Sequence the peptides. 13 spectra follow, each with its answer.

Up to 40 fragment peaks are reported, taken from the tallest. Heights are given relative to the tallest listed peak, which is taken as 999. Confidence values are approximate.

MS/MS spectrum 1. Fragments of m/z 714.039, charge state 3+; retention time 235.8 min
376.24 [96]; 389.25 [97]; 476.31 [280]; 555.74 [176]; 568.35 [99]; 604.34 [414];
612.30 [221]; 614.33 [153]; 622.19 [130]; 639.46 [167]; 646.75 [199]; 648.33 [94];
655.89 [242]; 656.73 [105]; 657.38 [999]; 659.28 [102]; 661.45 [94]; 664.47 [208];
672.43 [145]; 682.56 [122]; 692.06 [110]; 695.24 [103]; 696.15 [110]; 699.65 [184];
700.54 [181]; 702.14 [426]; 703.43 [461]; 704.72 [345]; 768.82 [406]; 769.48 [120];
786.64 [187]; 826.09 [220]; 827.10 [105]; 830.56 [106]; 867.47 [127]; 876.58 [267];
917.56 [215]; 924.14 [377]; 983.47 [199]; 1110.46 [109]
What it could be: {"(+229.16)-ASFC(+57.02)WNDLSLLQSITR": 0.99}
Ion assignments:
389.25 y3
476.31 y4
604.34 y5
612.30 b8++
655.89 b9++
695.24 b4
703.43 b10-H2O++
768.82 b11++
830.56 y7
867.47 b13-H2O++
876.58 b13++
917.56 y8
924.14 b14-H2O++
983.47 b15++
1110.46 b7

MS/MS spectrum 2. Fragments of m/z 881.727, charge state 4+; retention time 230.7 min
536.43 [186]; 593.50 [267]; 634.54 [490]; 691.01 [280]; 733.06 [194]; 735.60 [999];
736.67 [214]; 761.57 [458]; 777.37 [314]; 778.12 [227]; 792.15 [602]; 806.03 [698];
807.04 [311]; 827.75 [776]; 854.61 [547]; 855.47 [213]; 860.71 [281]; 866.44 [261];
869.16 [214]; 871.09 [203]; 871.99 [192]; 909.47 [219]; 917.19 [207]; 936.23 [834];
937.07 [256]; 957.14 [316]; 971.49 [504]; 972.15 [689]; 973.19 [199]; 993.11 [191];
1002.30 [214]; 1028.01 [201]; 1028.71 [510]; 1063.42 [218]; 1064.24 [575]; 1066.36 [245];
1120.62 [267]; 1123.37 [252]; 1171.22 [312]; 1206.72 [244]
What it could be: {"(+229.16)-ASLLASHGFATLALAYWGYDDLPSRLEK(+229.16)": 0.90}
Ion assignments:
536.43 y7++
733.06 y10++
735.60 b13++
761.57 y11++
792.15 b14++
827.75 b15++
854.61 y12++
909.47 b7
936.23 y13++
971.49 y14++
993.11 b17-H2O++
1002.30 b17++
1028.01 y15++
1063.42 y16++

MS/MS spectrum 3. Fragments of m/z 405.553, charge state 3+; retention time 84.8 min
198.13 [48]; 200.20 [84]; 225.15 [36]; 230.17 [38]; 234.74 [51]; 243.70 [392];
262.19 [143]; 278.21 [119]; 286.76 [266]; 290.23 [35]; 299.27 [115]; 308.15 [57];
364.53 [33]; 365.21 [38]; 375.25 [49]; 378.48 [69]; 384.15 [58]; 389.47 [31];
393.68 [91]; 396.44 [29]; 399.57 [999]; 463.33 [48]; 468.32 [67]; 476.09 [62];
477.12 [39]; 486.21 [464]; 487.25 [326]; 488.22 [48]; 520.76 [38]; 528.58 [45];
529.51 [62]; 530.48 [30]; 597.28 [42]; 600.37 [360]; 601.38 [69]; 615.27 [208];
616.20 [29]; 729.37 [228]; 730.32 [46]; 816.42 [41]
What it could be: {"(+229.16)-AWLESHSR": 0.99}
Ion assignments:
200.20 y3++
243.70 y4++
262.19 y2
299.27 y5-H2O++
308.15 y5++
399.57 prec-H2O+++
486.21 y4
520.76 b7++
597.28 y5-H2O
600.37 b3
601.38 b3 isotope
615.27 y5
616.20 y5 isotope
729.37 b4
730.32 b4 isotope
816.42 b5

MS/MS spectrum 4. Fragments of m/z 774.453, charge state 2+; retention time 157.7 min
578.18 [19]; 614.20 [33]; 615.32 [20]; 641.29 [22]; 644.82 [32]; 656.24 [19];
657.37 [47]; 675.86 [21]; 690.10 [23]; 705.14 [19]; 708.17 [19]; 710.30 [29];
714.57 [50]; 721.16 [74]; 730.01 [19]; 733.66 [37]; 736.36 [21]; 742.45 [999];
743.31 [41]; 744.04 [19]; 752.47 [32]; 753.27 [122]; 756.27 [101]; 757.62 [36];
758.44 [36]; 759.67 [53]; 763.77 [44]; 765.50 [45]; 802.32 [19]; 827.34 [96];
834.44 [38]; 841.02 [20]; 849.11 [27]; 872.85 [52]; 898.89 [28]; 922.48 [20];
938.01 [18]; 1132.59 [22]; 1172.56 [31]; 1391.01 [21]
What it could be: {"(+229.16)-WQAVLPM(+15.99)TK(+229.16)": 0.90}
Ion assignments:
765.50 prec-H2O++
827.34 b5
834.44 y5
1132.59 y8
1172.56 b8

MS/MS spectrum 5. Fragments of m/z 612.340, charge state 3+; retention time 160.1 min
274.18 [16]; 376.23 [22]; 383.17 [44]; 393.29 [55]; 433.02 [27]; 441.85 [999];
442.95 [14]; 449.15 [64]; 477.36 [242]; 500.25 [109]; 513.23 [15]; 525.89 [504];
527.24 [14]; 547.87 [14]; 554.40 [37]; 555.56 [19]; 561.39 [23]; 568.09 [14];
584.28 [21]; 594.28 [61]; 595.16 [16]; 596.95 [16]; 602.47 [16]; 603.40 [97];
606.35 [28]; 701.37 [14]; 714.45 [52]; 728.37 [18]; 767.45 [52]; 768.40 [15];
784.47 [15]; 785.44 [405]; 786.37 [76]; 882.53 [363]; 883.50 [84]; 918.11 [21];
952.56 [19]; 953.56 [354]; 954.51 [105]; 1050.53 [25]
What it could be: {"(+229.16)-IIEEAPAPGIDPEVR": 0.99}
Ion assignments:
441.85 y8++
477.36 y9++ or b7++
500.25 y4
525.89 y10++ or b8++
554.40 b9++
561.39 y11++
606.35 prec-H2O+++
714.45 b4
785.44 y7 or b5
882.53 b6 or y8
953.56 y9 or b7

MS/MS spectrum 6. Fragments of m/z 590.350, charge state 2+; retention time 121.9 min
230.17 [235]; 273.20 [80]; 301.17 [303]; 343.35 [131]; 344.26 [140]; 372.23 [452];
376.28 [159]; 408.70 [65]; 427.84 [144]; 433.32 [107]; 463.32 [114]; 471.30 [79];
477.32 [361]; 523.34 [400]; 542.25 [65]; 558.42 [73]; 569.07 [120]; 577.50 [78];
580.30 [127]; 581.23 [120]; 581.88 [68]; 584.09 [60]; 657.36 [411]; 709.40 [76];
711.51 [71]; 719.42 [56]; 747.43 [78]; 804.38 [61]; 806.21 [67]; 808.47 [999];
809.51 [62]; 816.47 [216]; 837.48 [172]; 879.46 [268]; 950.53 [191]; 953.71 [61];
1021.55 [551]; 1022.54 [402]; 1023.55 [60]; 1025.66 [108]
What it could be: {"(+229.16)-AAPMFGK(+229.16)": 0.99}
Ion assignments:
273.20 a1
301.17 b1
344.26 a2
372.23 b2
376.28 y1
433.32 y2
580.30 y3
711.51 y4
719.42 a5
747.43 b5
804.38 b6
808.47 y5
809.51 y5 isotope
879.46 y6

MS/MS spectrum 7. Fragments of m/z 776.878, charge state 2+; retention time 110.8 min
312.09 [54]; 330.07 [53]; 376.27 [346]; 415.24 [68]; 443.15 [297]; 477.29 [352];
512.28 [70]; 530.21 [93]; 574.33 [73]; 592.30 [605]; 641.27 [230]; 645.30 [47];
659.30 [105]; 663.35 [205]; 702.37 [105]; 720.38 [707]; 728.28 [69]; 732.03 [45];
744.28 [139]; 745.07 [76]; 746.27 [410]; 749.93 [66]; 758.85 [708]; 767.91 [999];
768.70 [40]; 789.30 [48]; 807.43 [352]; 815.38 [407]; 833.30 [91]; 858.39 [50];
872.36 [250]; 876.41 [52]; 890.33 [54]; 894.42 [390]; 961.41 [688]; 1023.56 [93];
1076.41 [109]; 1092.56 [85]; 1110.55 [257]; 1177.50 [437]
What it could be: {"(+42.01)-ATDISESSGADTK(+229.16)": 0.99}
Ion assignments:
312.09 b3-H2O
330.07 b3
376.27 y1
415.24 a4
443.15 b4
477.29 y2
530.21 b5
574.33 y3-H2O
592.30 y3
641.27 b6-H2O
645.30 y4-H2O
659.30 b6
663.35 y4
702.37 y5-H2O
720.38 y5
728.28 b7-H2O
746.27 b7
767.91 prec-H2O++
789.30 y6-H2O
807.43 y6
815.38 b8-H2O
833.30 b8
872.36 b9-H2O
876.41 y7-H2O
890.33 b9
894.42 y7
961.41 b10
1023.56 y8
1076.41 b11
1092.56 y9-H2O
1110.55 y9
1177.50 b12

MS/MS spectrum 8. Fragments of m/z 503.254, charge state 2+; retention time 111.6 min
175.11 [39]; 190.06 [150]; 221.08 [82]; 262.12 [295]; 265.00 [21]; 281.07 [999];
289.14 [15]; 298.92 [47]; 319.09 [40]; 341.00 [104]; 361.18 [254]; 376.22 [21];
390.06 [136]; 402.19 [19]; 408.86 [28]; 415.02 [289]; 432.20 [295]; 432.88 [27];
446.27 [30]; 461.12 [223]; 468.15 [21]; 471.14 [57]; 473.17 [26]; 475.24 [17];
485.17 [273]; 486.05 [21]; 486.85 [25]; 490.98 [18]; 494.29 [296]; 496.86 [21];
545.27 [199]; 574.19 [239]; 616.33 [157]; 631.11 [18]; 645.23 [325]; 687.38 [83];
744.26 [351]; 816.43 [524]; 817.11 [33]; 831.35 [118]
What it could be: {"(+42.01)-M(+15.99)EAALAVSR": 0.99}
Ion assignments:
175.11 y1
190.06 b1
262.12 y2
319.09 b2
361.18 y3
390.06 b3
408.86 y8++
432.20 y4
461.12 b4
494.29 prec-H2O++
545.27 y5
574.19 b5
616.33 y6
645.23 b6
687.38 y7
744.26 b7
816.43 y8
831.35 b8

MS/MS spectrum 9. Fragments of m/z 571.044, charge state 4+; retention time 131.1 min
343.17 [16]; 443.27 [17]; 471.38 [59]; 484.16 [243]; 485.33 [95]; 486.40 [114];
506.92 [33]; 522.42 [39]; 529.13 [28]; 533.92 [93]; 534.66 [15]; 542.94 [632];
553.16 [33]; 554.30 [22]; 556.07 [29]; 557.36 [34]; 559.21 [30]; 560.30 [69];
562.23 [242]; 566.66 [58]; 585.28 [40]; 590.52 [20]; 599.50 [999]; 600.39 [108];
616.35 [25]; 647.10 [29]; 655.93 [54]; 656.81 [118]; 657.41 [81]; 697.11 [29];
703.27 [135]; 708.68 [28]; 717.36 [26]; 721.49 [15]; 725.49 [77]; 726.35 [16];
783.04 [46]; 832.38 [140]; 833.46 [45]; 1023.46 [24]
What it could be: {"(+229.16)-LWSTDHDPEMVRPALER": 0.99}
Ion assignments:
343.17 b1
484.16 y12+++
486.40 y8++
522.42 y13+++
529.13 b2
533.92 b7-H2O++
542.94 b7++
585.28 y5
599.50 y10++
616.35 b3
655.93 b9++
656.81 y11++
703.27 b16+++
717.36 b4
725.49 y12++
783.04 y13++
832.38 b5

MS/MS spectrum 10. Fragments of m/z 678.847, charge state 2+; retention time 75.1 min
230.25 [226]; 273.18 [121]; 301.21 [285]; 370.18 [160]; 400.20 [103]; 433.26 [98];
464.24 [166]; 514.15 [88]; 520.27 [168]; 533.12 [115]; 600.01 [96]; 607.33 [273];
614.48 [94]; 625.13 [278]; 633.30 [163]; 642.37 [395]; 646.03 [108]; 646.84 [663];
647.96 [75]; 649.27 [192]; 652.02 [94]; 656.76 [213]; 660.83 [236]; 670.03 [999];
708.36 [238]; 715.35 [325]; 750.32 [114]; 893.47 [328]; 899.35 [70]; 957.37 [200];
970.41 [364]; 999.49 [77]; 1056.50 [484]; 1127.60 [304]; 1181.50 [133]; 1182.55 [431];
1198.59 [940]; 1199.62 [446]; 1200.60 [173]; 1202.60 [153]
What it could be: {"(+229.16)-AVNQPC(+57.02)APDR": 0.99}
Ion assignments:
273.18 a1
301.21 b1
370.18 y3-NH3
400.20 b2
642.37 b4
670.03 prec-H2O++
715.35 y6
899.35 b6
957.37 y8
970.41 b7
1056.50 y9
1182.55 b9

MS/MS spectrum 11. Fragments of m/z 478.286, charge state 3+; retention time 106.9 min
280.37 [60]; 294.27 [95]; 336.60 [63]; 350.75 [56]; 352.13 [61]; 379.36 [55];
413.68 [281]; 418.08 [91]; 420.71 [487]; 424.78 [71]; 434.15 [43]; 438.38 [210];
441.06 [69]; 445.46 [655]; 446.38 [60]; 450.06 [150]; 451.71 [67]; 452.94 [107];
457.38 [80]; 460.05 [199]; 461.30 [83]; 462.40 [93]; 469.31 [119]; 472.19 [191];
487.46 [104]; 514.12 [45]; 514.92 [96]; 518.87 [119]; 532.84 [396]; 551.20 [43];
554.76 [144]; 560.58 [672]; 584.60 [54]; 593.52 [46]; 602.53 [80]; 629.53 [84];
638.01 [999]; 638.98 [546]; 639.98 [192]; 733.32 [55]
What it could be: {"(+229.16)-K(+229.16)IGFC(+57.02)PPR": 0.90}
Ion assignments:
294.27 b1++
350.75 b2++
379.36 b3++
452.94 b4++
532.84 b5++
733.32 y6

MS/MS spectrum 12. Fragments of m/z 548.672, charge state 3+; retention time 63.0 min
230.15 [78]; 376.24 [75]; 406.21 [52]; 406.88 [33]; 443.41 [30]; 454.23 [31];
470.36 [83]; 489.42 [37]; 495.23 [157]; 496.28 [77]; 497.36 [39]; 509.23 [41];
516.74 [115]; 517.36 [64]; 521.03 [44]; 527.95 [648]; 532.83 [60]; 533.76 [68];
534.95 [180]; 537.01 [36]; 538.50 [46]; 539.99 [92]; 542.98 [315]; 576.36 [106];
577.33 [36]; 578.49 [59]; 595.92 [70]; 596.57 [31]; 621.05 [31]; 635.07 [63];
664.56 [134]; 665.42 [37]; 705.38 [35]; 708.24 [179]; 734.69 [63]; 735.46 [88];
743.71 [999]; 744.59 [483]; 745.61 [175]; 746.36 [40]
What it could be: {"(+229.16)-SHK(+229.16)QESIK(+229.16)": 0.99}
Ion assignments:
376.24 y1
454.23 b2
470.36 b4++
489.42 y2
534.95 b5++
542.98 prec-H2O+++
576.36 y3
577.33 y3 isotope
578.49 b6++
595.92 y6++
635.07 b7++
664.56 y7++
705.38 y4

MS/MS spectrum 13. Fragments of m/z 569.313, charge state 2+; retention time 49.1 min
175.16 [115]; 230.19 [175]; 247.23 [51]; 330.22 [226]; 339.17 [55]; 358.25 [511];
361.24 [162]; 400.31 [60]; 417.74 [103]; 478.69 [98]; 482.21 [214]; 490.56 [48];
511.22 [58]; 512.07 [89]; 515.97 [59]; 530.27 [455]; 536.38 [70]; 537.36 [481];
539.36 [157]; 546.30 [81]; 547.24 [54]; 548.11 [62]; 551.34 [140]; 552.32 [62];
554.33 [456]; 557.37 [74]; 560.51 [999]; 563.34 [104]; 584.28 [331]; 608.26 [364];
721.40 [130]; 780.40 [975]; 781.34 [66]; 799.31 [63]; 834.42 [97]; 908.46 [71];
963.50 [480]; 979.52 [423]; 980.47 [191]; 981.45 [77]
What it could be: {"(+229.16)-QPEHLER": 0.95}
Ion assignments:
175.16 y1
330.22 a1
358.25 b1
361.24 b4++
400.31 y3-NH3
417.74 b5++
482.21 b6++
536.38 y4-H2O
554.33 y4
560.51 prec-H2O++
584.28 b3
721.40 b4
780.40 y6
781.34 y6 isotope
834.42 b5
963.50 b6

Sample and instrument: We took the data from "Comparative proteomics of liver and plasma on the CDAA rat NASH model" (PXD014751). Sample origin: Rattus norvegicus. Sample conditions: strain: Han Wistar (RjHan:WI); time: 12 weeks on diet; diet: CDAA and CSAA animals mixed in one TMT plex. Proteins were cut into peptides with trypsin. The measurements used Orbitrap Fusion Lumos as the mass spectrometer and CID for fragmentation. MS2 resolution: low (0.5 m/z tolerance).